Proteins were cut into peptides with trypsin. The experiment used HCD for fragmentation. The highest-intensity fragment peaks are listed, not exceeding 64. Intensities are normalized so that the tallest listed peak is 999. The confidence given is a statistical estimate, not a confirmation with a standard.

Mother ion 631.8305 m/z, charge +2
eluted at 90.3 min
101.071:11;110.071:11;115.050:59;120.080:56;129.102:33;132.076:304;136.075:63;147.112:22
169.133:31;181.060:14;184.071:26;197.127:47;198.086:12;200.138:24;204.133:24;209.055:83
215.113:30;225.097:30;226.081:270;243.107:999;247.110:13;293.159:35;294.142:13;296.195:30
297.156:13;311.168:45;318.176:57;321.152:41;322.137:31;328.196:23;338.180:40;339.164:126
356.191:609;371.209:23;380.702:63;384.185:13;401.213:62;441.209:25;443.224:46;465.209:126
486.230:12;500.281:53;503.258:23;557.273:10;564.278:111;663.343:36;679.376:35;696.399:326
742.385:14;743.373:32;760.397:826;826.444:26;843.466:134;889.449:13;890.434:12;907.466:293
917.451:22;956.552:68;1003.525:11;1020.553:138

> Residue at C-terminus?
K (lysine).

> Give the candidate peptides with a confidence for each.
NQLFPVVM[+15.9949]NGK (very high)

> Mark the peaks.
101.071 [Q immonium], 120.080 [F immonium], 129.102 [y1-18], 147.112 [y1], 169.133 [internal PV-28], 197.127 [internal PV], 204.133 [y2], 215.113 [a2], 225.097 [b2-18], 226.081 [b2-17], 243.107 [b2], 247.110 [internal VM[+15.9949]], 296.195 [internal PVV], 318.176 [y3], 328.196 [a3], 338.180 [b3-18], 339.164 [b3-17], 356.191 [b3], 380.702 [y7^2], 401.213 [y4-64], 465.209 [y4], 486.230 [b4-17], 500.281 [y5-64], 503.258 [b4], 557.273 [internal PVVM[+15.9949]N], 564.278 [y5], 663.343 [y6], 696.399 [y7-64], 743.373 [y7-17], 760.397 [y7], 843.466 [y8-64], 890.434 [y8-17], 907.466 [y8], 956.552 [y9-64], 1003.525 [y9-17], 1020.553 [y9]

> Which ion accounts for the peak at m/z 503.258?
The signal at m/z 503.258 corresponds to b4, namely the first 4 residues (NQLF), charge 1+.

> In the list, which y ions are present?
y1, y2, y3, y4, y5, y6, y7, y8 and y9.